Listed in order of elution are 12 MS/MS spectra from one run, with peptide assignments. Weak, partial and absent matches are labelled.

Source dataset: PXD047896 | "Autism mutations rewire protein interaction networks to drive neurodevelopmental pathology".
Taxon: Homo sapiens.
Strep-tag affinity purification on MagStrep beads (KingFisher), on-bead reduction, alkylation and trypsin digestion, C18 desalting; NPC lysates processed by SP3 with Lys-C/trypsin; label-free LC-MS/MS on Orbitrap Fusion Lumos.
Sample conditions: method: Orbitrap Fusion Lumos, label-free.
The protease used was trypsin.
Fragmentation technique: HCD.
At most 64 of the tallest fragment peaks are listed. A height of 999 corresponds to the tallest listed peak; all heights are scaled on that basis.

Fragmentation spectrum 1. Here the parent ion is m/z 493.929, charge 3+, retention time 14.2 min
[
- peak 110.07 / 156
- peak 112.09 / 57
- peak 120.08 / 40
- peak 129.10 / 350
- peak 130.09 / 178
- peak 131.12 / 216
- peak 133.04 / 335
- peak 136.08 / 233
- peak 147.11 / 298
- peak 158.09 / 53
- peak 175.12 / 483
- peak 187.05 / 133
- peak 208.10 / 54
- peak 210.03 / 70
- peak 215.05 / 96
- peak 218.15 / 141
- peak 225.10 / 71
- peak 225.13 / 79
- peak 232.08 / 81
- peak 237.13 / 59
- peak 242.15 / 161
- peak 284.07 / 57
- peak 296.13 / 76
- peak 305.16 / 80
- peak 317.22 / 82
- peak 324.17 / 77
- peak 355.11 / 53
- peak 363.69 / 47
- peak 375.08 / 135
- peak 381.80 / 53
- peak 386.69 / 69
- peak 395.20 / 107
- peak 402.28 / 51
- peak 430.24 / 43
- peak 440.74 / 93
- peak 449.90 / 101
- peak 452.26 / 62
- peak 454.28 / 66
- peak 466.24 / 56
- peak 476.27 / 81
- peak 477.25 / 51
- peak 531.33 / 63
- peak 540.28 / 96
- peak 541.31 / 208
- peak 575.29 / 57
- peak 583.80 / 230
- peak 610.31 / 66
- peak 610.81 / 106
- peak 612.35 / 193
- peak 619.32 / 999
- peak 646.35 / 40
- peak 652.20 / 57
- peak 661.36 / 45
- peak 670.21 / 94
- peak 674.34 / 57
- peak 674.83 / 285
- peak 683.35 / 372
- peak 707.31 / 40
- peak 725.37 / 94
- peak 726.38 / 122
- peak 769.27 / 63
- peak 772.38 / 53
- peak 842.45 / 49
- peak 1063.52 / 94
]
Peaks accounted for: {"147.11": "y1", "575.29": "y10^2+", "610.81": "y11^2+", "452.26": "b9^2+", "1063.52": "b10", "130.09": "y1-NH3", "120.08": "imm F"}
Likeliest peptide: AVSASALRFC(cam)NPGK with an M+2 precursor
Reliability: 55%
Alternative assignments: something else (prob. 45%)

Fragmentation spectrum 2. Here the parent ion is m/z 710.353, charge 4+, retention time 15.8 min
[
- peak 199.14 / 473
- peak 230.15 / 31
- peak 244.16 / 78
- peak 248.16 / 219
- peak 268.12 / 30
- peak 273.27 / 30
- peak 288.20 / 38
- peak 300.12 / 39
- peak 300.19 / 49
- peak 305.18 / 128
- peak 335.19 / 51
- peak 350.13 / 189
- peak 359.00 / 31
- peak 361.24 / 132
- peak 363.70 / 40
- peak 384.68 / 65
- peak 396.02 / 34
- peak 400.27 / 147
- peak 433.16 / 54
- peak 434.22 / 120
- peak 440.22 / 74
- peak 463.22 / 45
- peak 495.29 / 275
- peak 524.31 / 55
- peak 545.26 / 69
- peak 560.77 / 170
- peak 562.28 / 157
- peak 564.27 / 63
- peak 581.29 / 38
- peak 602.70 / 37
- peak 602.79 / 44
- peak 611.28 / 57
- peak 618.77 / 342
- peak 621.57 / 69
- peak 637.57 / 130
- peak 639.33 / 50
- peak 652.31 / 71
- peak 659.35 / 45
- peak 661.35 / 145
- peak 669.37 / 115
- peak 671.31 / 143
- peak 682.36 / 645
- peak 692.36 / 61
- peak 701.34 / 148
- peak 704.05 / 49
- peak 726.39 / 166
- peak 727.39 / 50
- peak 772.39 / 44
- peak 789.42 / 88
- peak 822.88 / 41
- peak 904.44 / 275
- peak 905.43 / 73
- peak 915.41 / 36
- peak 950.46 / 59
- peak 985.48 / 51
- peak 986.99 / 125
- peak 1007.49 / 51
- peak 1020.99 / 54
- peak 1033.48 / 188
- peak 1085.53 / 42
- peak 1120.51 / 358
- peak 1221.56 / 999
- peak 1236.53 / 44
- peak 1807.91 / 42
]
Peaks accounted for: {"400.27": "y3", "669.37": "y6", "335.19": "y6^2+", "726.39": "y7", "363.70": "y7^2+", "671.31": "b5", "384.68": "b6^2+", "701.34": "b12^2+", "581.29": "b15^3+", "950.46": "b17^2+", "1085.53": "b21^2+"}
Likeliest peptide: QRQEEPPPGPQ(deam)RPDQSAAAAGPGDPKR
Reliability: 45%
Alternative assignments: QRQEEPPPGPQRPDQSAAAAGPGDPKR with an M+1 precursor (prob. 25%); QRQEEPPPGPQRPDQ(deam)SAAAAGPGDPKR (prob. 10%); something else (prob. 20%)

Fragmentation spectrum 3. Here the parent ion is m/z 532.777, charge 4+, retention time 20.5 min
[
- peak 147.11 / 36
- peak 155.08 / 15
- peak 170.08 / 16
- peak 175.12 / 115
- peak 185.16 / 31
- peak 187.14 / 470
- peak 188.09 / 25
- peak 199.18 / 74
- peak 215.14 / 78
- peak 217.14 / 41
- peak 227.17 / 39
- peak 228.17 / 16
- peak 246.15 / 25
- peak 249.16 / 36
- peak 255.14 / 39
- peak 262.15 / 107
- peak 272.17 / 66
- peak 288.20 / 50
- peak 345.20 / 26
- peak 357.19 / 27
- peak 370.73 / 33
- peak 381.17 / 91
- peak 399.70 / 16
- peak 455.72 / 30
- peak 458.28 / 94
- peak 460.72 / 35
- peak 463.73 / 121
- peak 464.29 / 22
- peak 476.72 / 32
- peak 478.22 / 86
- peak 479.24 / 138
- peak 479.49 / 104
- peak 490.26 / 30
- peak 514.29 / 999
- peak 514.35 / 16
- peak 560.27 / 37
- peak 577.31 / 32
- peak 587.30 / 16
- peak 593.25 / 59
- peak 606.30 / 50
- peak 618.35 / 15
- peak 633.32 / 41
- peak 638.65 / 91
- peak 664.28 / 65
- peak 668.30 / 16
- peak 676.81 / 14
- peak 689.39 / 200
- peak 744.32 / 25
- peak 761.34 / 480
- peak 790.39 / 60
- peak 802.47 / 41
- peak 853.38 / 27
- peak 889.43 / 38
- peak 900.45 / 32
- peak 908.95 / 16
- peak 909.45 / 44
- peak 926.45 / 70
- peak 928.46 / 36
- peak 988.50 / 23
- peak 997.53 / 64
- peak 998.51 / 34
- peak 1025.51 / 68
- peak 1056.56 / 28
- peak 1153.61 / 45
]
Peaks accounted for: {"175.12": "y1", "262.15": "y2", "478.22": "y4", "593.25": "y5", "664.28": "y6", "761.34": "y7", "381.17": "y7^2+", "889.43": "y8", "988.50": "y9", "638.65": "y17^3+", "479.24": "y17^4+", "215.14": "b2", "744.32": "y7-NH3", "187.14": "a2", "479.49": "y17^4+ iso1"}
Likeliest peptide: TLP(ox)GM(ox)NRPIQVKPADSESR
Reliability: 55%
Alternative assignments: TLPGM(ox)NRP(ox)IQVKPADSESR (prob. 15%); something else (prob. 30%)
The fragments leave the site open.

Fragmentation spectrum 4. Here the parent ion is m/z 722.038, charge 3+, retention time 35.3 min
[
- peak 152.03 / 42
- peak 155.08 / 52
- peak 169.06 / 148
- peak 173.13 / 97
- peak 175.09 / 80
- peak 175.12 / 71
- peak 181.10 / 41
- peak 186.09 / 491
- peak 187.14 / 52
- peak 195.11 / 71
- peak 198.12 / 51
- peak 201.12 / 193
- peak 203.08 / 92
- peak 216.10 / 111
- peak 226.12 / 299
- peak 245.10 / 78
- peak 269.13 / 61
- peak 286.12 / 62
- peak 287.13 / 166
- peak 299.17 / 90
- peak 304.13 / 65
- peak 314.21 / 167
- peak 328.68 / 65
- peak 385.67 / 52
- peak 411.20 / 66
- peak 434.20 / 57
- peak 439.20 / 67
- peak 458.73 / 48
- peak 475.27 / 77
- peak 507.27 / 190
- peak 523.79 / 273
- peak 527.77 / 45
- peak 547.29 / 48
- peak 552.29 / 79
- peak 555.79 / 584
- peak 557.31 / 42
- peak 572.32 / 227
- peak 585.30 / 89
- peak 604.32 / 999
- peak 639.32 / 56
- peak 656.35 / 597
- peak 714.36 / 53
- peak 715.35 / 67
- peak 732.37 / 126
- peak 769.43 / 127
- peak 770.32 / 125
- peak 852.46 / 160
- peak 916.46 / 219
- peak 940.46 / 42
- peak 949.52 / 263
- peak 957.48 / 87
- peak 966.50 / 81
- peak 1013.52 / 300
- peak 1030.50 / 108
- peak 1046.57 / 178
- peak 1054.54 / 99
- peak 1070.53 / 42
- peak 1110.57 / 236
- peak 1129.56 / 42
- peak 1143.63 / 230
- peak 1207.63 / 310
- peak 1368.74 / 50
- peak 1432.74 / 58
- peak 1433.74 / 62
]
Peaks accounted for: {"175.12": "y1", "715.35": "y6", "957.48": "y8", "1207.63": "y10", "604.32": "y10^2+", "940.46": "y8-NH3"}
Likeliest peptide: C(cam)VALAIYYHIKNRDPDGR with an M+3 precursor
Reliability: 30%
Alternative assignments: something else (prob. 70%)

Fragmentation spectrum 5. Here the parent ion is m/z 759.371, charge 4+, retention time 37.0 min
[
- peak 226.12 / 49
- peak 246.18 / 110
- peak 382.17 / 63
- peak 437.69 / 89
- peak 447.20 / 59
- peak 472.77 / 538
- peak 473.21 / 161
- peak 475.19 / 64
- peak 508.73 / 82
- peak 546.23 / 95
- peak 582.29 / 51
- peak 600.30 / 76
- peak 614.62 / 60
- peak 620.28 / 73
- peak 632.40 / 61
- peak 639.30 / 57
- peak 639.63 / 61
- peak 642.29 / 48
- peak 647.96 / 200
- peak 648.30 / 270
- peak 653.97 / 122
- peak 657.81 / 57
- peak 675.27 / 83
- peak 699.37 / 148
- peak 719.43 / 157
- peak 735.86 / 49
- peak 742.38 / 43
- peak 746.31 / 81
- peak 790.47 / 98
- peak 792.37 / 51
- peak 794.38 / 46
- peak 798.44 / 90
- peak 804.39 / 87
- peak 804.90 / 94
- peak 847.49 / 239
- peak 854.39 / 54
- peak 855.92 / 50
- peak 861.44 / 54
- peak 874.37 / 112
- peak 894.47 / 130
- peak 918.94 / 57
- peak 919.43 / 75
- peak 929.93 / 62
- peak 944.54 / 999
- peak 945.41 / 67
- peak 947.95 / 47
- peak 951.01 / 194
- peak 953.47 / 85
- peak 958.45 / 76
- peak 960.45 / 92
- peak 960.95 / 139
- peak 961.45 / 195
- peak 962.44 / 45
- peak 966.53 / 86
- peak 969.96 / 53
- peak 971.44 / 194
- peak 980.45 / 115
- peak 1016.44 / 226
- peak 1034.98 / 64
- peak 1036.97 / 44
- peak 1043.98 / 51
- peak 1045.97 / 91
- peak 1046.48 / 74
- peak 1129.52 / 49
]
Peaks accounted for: none
Likeliest peptide: none found

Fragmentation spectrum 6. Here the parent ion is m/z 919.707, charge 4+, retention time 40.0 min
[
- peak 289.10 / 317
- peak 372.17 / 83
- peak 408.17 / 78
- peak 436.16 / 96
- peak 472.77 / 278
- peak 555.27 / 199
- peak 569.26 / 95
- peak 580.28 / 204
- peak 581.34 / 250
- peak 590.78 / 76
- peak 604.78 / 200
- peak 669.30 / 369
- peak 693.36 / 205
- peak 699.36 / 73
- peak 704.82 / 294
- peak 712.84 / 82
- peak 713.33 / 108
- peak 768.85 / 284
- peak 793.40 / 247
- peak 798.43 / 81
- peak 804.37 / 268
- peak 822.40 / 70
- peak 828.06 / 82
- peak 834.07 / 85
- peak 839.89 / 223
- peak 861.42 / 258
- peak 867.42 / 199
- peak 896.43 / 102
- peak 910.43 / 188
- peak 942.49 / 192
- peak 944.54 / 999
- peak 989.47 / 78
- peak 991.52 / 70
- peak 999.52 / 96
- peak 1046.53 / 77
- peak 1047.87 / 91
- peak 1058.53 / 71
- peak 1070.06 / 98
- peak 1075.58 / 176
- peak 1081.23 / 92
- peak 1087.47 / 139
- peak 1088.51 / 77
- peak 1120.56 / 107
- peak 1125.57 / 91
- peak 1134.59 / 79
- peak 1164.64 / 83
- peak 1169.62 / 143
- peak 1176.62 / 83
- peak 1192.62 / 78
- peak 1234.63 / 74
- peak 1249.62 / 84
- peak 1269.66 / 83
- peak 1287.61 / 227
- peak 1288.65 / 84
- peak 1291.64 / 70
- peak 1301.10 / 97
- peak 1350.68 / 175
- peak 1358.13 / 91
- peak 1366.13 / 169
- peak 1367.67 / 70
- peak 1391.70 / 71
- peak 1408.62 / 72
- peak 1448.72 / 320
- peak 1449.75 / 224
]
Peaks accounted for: {"944.54": "y10", "472.77": "y10^2+", "1075.58": "y11", "1176.62": "y12", "1391.70": "y14", "1448.72": "y15", "793.40": "y16^2+", "942.49": "y19^2+", "1070.06": "y22^2+", "1169.62": "y24^2+", "1269.66": "y26^2+", "289.10": "b3", "436.16": "b4", "569.26": "b10^2+", "604.78": "b11^2+", "669.30": "b12^2+", "1408.62": "b13", "704.82": "b13^2+", "768.85": "b14^2+", "804.37": "b15^2+", "839.89": "b16^2+", "896.43": "b17^2+", "867.42": "b25^3+", "1366.13": "b26^2+", "1125.57": "y23-NH3^2+", "1291.64": "b25-H2O^2+", "408.17": "a4"}
Likeliest peptide: GC(cam)AFVKYSSHAEAQAAINALHGSQTMPGASSSLVVK with an M+1 precursor
Reliability: 90%
Cleavages seen: 16 of 35; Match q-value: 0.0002; Organism: Homo sapiens; Order not fixed by the main ion series: G1-A3, V5-H10, N18-L20, S23-Q24, P27-K36

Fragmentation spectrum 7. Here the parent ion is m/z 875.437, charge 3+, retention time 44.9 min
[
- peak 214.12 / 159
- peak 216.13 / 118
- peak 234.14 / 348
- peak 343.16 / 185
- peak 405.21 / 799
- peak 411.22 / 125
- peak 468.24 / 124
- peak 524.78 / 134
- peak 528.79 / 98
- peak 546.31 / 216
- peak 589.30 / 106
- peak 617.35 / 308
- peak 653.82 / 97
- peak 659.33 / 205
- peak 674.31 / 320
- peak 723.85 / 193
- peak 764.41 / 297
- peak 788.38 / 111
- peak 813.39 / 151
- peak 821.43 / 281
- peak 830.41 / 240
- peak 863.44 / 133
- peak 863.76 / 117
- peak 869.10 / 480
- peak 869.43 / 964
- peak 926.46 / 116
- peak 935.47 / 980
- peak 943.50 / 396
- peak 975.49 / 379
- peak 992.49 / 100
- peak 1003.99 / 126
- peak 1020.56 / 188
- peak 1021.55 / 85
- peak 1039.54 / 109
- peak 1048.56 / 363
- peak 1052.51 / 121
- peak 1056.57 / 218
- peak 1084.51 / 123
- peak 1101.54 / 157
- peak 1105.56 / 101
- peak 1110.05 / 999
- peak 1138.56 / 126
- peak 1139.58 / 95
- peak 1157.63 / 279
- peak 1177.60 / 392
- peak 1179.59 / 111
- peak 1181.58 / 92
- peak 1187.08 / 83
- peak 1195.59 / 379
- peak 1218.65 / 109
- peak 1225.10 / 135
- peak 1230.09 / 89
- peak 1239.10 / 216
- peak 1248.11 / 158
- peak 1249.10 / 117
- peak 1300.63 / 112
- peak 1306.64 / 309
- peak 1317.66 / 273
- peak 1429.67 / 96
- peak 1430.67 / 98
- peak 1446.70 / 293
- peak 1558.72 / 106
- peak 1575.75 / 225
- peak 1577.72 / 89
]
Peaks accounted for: {"234.14": "y2", "405.21": "y4", "674.31": "y7", "830.41": "y8", "943.50": "y9", "1056.57": "y10", "528.79": "y10^2+", "1157.63": "y11", "1317.66": "y12", "659.33": "y12^2+", "1446.70": "y13", "723.85": "y13^2+", "1575.75": "y14", "788.38": "y14^2+", "546.31": "b4", "764.41": "b6", "821.43": "b7", "411.22": "b7^2+", "935.47": "b8", "468.24": "b8^2+", "1048.56": "b9", "524.78": "b9^2+", "1177.60": "b10", "589.30": "b10^2+", "1306.64": "b11", "653.82": "b11^2+", "975.49": "b16^2+", "1110.05": "b19^2+", "1138.56": "b20^2+", "1195.59": "b21^2+", "1239.10": "b22^2+", "216.13": "y2-H2O", "813.39": "y8-NH3", "926.46": "y9-NH3", "1300.63": "y12-NH3", "1429.67": "y13-NH3", "1558.72": "y14-NH3", "1225.10": "y22-H2O^2+", "1101.54": "b19-NH3^2+", "1187.08": "b21-NH3^2+", "1230.09": "b22-H2O^2+", "1020.56": "a9", "869.10": "precursor-H2O^3+", "869.43": "precursor-NH3^3+", "1430.67": "y13-NH3 iso1"}
Likeliest peptide: RLFEAFGNIEEC(cam)TILRGPDGNSK with an M+1 precursor
Reliability: 99%
Cleavages seen: 16 of 22; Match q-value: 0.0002; Organism: Homo sapiens; Order not fixed by the main ion series: R1-E4, A5-F6, G17-D19

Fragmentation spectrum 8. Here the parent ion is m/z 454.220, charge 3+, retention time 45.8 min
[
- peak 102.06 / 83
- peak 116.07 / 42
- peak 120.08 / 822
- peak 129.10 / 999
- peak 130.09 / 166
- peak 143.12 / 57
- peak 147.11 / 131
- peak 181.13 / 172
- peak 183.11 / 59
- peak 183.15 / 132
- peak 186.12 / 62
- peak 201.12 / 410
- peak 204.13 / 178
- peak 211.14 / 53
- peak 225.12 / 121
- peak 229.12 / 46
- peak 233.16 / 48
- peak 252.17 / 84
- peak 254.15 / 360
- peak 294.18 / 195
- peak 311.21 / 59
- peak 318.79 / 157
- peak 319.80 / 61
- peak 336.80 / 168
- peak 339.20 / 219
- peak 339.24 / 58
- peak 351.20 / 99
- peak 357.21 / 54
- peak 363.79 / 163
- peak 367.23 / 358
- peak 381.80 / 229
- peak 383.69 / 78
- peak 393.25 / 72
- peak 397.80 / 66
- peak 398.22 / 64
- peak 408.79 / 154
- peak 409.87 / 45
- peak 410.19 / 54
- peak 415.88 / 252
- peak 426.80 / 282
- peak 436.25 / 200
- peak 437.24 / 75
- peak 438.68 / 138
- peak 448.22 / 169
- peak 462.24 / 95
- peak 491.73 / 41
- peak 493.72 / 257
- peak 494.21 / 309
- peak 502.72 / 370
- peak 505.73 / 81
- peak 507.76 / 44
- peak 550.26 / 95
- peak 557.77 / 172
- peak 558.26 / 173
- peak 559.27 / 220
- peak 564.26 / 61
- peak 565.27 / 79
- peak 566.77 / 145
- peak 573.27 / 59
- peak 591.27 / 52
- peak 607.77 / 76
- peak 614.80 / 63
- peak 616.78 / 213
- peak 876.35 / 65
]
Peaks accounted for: {"147.11": "y1", "204.13": "y2", "351.20": "y3", "502.72": "y8^2+", "566.77": "y9^2+", "415.88": "y10^3+", "229.12": "b2", "357.21": "b3", "505.73": "b8^2+", "607.77": "b10^2+", "129.10": "y1-H2O", "130.09": "y1-NH3", "186.12": "y2-H2O", "462.24": "y4-H2O", "493.72": "y8-H2O^2+", "494.21": "y8-NH3^2+", "557.77": "y9-H2O^2+", "558.26": "y9-NH3^2+", "614.80": "y10-NH3^2+", "339.20": "b3-H2O", "436.25": "b4-H2O", "437.24": "b4-NH3", "201.12": "a2", "448.22": "precursor-H2O^3+", "183.15": "int. PL-CO", "211.14": "int. PL", "339.24": "int. LKP", "102.06": "imm E", "120.08": "imm F"}
Likeliest peptide: DLKPLFEEFGK + a calcium ion in place of two protons (+37.947 Da) (site open)
Reliability: 90%
Organism: Homo sapiens

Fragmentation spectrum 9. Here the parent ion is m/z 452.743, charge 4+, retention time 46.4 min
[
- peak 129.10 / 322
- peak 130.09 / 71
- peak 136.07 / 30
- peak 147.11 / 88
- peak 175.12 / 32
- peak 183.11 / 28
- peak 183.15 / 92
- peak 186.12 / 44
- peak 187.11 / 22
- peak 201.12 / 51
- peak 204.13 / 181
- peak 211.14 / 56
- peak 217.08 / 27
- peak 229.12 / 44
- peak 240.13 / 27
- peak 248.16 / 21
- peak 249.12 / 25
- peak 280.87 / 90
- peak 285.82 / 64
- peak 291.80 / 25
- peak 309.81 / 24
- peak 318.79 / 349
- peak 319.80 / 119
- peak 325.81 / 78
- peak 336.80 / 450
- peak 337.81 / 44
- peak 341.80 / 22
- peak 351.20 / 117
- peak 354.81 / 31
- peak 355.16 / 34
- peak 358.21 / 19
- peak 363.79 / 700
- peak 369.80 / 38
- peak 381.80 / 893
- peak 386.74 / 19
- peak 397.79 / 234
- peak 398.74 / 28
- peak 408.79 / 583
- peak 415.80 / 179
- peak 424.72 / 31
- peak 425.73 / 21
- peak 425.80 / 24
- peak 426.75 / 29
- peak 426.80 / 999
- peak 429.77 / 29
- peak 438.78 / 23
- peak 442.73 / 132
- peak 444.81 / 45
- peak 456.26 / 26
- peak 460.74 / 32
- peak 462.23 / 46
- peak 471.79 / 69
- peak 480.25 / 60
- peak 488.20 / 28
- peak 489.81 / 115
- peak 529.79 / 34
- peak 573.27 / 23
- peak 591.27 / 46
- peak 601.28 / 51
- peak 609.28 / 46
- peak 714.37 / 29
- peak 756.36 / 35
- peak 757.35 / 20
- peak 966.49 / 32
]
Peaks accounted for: {"147.11": "y1", "204.13": "y2", "351.20": "y3", "480.25": "y4", "609.28": "y5", "756.36": "y6", "966.49": "y8", "229.12": "b2", "601.28": "b5", "714.37": "b6", "129.10": "y1-H2O", "130.09": "y1-NH3", "186.12": "y2-H2O", "187.11": "y2-NH3", "462.23": "y4-H2O", "591.27": "y5-H2O", "201.12": "a2"}
Likeliest peptide: LDEKDLKPLFEEFGK
Reliability: 90%
Cleavages seen: 10 of 14; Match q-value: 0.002; Organism: Homo sapiens; Order not fixed by the main ion series: L1-D2, E3-D5, P8-L9

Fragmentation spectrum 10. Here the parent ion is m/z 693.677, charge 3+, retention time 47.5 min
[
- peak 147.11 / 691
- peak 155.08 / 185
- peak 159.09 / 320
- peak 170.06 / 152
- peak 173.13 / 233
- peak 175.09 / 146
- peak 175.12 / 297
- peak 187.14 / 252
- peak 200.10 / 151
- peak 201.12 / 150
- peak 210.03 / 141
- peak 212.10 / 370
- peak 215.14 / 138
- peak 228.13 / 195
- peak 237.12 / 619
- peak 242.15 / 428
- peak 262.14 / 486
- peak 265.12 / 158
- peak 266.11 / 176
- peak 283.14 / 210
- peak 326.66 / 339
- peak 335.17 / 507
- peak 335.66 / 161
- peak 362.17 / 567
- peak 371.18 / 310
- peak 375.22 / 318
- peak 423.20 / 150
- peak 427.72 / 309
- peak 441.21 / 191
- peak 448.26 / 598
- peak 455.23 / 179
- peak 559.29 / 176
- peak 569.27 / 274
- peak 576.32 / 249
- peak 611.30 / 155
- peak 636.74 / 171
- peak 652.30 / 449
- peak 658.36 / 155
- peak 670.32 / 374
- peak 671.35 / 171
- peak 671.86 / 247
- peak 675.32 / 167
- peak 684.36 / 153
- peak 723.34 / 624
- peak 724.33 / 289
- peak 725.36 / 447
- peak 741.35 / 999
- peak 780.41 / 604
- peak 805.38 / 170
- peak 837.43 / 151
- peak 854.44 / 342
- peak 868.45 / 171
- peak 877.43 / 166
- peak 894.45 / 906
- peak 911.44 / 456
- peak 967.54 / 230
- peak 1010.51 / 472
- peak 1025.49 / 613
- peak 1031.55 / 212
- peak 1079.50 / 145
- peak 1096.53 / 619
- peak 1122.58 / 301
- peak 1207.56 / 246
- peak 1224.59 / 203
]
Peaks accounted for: {"147.11": "y1", "335.17": "y3", "448.26": "y4", "854.44": "y8", "427.72": "y8^2+", "265.12": "b2", "894.45": "b7", "837.43": "y8-NH3", "877.43": "b7-NH3", "237.12": "a2"}
Likeliest peptide: YTTMRQLGDGTYGSVLMGK with an M+1 precursor
Reliability: 70%
Alternative assignments: something else (prob. 30%)

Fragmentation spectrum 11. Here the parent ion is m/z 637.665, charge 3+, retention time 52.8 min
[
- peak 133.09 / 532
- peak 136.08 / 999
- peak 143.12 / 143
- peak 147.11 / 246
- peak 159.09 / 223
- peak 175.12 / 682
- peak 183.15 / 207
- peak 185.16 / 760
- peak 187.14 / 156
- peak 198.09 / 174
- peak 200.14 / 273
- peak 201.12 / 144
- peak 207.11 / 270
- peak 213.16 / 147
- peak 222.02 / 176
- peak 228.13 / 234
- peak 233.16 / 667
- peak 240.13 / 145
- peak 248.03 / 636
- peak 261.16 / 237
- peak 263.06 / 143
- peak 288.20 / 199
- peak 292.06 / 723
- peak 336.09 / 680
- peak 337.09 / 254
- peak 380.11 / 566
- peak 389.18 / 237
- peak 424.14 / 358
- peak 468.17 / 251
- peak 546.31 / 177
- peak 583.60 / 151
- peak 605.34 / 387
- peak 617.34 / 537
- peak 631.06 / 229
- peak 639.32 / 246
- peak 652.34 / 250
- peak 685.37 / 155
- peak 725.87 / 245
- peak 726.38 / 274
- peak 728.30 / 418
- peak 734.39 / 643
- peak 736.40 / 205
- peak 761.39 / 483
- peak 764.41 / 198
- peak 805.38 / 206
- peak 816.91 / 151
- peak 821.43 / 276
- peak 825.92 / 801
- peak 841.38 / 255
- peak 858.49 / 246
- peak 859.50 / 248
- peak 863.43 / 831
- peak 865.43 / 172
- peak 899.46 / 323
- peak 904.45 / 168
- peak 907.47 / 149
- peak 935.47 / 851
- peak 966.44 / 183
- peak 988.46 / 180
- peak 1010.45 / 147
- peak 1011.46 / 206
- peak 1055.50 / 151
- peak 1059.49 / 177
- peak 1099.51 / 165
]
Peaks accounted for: {"175.12": "y1", "288.20": "y2", "605.34": "y5", "734.39": "y6", "863.43": "y7", "546.31": "b4", "617.34": "b5", "764.41": "b6", "821.43": "b7", "935.47": "b8", "639.32": "y11-NH3^2+"}
Likeliest peptide: RLFEAFGNIEECTILR
Reliability: 99%
Cleavages seen: 10 of 15; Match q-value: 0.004; Organism: Homo sapiens; Order not fixed by the main ion series: R1-E4, C12-I14

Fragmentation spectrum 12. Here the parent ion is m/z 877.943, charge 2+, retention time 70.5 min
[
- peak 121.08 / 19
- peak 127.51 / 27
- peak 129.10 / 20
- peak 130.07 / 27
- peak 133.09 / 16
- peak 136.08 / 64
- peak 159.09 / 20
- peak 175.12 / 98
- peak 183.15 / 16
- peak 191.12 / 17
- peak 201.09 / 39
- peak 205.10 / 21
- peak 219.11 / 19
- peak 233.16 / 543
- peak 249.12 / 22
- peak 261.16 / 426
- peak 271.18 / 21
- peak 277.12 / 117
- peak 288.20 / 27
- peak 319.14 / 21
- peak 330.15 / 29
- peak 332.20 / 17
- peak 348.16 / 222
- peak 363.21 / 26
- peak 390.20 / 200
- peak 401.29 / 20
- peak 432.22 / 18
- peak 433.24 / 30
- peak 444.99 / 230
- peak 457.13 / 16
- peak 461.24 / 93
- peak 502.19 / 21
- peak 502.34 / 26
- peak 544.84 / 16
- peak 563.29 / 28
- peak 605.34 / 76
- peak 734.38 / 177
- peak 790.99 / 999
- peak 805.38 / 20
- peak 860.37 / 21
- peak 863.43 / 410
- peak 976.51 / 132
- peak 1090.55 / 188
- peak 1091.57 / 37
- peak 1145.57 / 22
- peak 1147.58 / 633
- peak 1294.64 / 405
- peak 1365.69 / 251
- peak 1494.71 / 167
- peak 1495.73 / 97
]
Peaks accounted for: {"175.12": "y1", "288.20": "y2", "401.29": "y3", "502.34": "y4", "605.34": "y5", "734.38": "y6", "863.43": "y7", "976.51": "y8", "1090.55": "y9", "1147.58": "y10", "1294.64": "y11", "1365.69": "y12", "261.16": "b2", "390.20": "b3", "461.24": "b4", "271.18": "y2-NH3", "233.16": "a2", "433.24": "a4", "191.12": "int. AF-CO", "201.09": "int. EA", "205.10": "int. FG", "219.11": "int. AF", "249.12": "int. FE-CO", "277.12": "int. FE", "319.14": "int. FGN", "330.15": "int. FEA-H2O", "348.16": "int. FEA", "432.22": "int. FGNI"}
Likeliest peptide: LFEAFGNIEECTILR
Reliability: 99%
Cleavages seen: 13 of 14; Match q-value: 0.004; Organism: Homo sapiens; Order not fixed by the main ion series: L1-F2